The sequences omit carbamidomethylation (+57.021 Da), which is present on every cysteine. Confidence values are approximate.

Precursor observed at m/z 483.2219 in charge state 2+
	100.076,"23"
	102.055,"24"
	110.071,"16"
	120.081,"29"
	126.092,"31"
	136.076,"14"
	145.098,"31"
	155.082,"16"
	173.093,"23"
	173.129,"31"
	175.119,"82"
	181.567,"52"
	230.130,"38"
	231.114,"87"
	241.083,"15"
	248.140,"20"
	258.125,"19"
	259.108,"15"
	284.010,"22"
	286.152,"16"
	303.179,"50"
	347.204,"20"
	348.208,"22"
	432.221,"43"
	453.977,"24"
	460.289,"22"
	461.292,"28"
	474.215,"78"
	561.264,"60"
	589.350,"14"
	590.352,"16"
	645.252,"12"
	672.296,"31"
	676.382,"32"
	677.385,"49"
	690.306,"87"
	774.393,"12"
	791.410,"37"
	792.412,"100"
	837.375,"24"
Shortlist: {"QFEEEQR": 0.99}
Modifications: none; Explained intensity: 43%; Backbone bonds with an ion: 6 of 6; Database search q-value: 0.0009; From protein: Exocyst complex component SEC3 (SEC3, P33332); Residues: 409-415; Organism: Saccharomyces cerevisiae; Measured neutral mass: 964.429 Da; Residues whose order the peaks leave open: none
Peak annotations: 102.055 is imm E, 120.081 is imm F, 175.119 is y1, 248.140 is a2, 258.125 is b2-H2O, 259.108 is b2-NH3, 286.152 is y2-NH3, 303.179 is y2, 432.221 is y3, 474.215 is parent-H2O^2+, 561.264 is y4, 645.252 is b5-H2O, 672.296 is y5-H2O, 690.306 is y5, 837.375 is y6

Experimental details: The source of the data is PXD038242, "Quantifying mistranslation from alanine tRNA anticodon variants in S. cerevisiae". The sample was taken from Saccharomyces cerevisiae. Bead-beating lysis, reduction/alkylation, LysC digestion (or Sulfo-NHS acetylation plus trypsin for Lys variants), C18 stage-tip desalting; C18 nanoLC 95-min gradient, Orbitrap Eclipse data-dependent HCD MS/MS. Sample details: material: cells; medium: medium lacking leucine and uracil. Protease for the digest: trypsin. MS instrument: Orbitrap Eclipse | fragmentation: HCD.